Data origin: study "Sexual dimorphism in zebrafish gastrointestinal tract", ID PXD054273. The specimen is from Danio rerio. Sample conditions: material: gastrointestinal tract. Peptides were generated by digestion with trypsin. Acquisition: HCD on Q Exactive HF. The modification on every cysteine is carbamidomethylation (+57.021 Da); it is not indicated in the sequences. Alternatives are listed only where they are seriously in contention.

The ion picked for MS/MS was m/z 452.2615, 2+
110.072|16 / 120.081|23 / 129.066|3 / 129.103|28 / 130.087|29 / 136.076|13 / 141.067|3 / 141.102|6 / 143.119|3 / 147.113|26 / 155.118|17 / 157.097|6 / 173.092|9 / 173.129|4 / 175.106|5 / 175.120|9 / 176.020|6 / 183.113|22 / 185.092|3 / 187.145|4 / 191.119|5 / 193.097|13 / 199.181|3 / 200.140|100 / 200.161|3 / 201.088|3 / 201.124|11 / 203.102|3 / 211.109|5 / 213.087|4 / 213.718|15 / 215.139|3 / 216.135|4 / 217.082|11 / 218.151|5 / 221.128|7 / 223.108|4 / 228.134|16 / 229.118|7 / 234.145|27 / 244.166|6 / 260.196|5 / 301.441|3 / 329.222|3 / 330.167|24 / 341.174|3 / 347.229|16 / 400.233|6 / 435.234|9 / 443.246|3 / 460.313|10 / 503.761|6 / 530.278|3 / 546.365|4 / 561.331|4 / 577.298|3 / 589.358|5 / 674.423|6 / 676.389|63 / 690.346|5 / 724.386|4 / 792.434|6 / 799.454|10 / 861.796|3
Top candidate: NISEIISK
Est. probability: 0.99
Molecular formula: C39H70N10O14
Calculated monoisotopic mass: 902.5073 Da
Error: +1.3 ppm
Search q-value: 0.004
Source protein: V-type proton ATPase subunit C 1-A (atp6v1c1a, Q7T385)
Species: Danio rerio
Stretches of unproven order: N1-I2
Matched peaks: 147.113 = y1+, 234.145 = y2+, 347.229 = y3+, 460.313 = y4+, 589.358 = y5+, 676.389 = y6+, 228.134 = b2+, 129.103 = y1-H2O+, 130.087 = y1-NH3+, 216.135 = y2-H2O+, 329.222 = y3-H2O+, 211.109 = b2-NH3+, 200.140 = a2+, 173.129 = internal IS-CO, 183.113 = internal IS-H2O, 201.124 = internal IS, 217.082 = internal SE, 330.167 = internal ISE